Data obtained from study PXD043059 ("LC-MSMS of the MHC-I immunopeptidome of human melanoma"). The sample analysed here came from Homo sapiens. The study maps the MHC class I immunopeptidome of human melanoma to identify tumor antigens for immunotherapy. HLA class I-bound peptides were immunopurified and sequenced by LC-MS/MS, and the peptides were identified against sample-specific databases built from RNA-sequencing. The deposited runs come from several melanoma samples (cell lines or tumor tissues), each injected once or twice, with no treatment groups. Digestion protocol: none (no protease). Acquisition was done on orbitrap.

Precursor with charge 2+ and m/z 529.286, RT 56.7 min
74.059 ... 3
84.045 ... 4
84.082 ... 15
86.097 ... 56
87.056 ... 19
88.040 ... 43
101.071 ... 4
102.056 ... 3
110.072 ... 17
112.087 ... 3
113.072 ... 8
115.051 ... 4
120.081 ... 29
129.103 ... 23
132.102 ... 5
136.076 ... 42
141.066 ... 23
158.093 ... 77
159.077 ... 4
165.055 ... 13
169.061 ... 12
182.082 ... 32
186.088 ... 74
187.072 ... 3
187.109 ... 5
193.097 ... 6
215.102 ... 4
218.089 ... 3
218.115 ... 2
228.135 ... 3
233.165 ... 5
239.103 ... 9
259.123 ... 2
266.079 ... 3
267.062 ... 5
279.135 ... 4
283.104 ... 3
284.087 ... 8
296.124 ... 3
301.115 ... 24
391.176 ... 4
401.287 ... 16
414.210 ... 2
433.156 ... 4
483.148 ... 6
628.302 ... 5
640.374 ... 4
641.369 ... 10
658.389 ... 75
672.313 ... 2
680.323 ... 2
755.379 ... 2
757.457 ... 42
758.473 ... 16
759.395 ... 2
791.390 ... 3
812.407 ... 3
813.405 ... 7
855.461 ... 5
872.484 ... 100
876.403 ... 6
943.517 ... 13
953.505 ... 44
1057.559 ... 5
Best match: NADVQERLL, probability 99%
Mods: none
Calculated monoisotopic mass: 1056.5564 Da
Share of listed intensity explained: 64%
Bonds covered: 6 of 8
Source protein: Proteasomal ubiquitin receptor ADRM1 (ADRM1, Q16186)
Position in protein: 303-311
Species: Homo sapiens
Annotated peaks:
imm. E-18: 84.045
imm. L/I: 86.097
a1: 87.056
imm. D: 88.040
imm. Q: 101.071
imm. E: 102.056
imm. R-17: 112.087
y1: 132.102
a2: 158.093
AD-28 internal: 159.077
b2-17: 169.061
b2: 186.088
AD internal: 187.072
DV-28 internal: 187.109
DV internal: 215.102
VQ internal: 228.135
b3-18: 283.104
b3-17: 284.087
b3: 301.115
y3: 401.287
QER internal: 414.210
y5-18: 640.374
y5-17: 641.369
y5: 658.389
y6: 757.457
y7-17: 855.461
y7: 872.484
y8: 943.517
precursor: 1057.559